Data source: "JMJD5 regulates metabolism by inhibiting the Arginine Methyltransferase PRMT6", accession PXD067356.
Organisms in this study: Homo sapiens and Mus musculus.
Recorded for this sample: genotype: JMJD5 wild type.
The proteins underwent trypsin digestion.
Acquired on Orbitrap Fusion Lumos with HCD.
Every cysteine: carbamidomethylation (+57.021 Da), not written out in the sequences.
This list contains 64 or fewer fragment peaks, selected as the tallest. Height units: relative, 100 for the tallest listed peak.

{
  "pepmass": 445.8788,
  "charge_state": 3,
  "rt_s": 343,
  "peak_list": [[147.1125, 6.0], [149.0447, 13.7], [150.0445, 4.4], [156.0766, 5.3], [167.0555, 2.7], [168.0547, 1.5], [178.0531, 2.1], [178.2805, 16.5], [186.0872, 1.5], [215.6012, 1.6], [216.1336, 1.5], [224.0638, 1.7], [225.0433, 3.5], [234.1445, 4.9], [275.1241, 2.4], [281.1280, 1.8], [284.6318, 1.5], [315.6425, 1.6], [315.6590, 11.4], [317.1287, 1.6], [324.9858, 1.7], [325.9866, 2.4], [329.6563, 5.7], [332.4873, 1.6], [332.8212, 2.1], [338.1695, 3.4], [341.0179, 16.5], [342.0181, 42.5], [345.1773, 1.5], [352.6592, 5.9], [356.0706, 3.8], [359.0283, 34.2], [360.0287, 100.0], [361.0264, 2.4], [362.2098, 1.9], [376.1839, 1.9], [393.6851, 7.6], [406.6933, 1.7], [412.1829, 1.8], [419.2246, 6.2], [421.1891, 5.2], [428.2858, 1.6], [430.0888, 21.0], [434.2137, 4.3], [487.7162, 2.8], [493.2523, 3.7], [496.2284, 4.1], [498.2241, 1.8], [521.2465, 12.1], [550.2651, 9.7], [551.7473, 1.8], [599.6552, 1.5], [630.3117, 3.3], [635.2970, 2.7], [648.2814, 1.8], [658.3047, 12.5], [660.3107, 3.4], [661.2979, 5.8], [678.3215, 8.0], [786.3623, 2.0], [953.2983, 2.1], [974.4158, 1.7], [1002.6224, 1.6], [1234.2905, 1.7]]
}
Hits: {"RYNSHQMGQSK": 0.99}
Backbone bonds with an ion: 8 of 10 | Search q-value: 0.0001 | From protein: F-box only protein 38 (FBXO38, Q6PIJ6) | Order not fixed by the main ion series: R1-N3
Peak labels: 147.1125 is y1, 234.1445 is y2, 419.2246 is y4, 550.2651 is y5, 678.3215 is y6, 434.2137 is b3, 521.2465 is b4, 658.3047 is b5, 329.6563 is b5^2+, 786.3623 is b6, 393.6851 is b6^2+, 974.4158 is b8, 487.7162 is b8^2+, 551.7473 is b9^2+, 216.1336 is y2-H2O, 345.1773 is y3-NH3, 660.3107 is y6-H2O, 661.2979 is y6-NH3, 493.2523 is a4, 630.3117 is a5, 317.1287 is QMG internal